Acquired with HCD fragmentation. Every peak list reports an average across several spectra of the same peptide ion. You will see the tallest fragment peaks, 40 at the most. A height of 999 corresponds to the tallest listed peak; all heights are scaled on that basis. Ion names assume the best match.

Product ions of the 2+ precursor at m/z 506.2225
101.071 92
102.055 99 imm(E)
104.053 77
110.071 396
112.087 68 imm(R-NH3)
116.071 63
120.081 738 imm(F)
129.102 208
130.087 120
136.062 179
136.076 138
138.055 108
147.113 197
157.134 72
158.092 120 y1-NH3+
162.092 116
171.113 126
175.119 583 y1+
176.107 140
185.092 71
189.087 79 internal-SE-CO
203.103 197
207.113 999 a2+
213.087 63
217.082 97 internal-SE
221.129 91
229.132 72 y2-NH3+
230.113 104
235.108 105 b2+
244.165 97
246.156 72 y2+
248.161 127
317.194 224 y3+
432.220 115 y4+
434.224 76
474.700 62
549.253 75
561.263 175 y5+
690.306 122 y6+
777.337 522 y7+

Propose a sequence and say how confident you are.
1. SFSEEDAAR	confident

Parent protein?
Adenylosuccinate lyase (purB, P0AB89), residues 73 to 81.

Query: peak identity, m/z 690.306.
The peak at m/z 690.306 belongs to y6+, i.e. the last 6 residues (EEDAAR), charge 1+.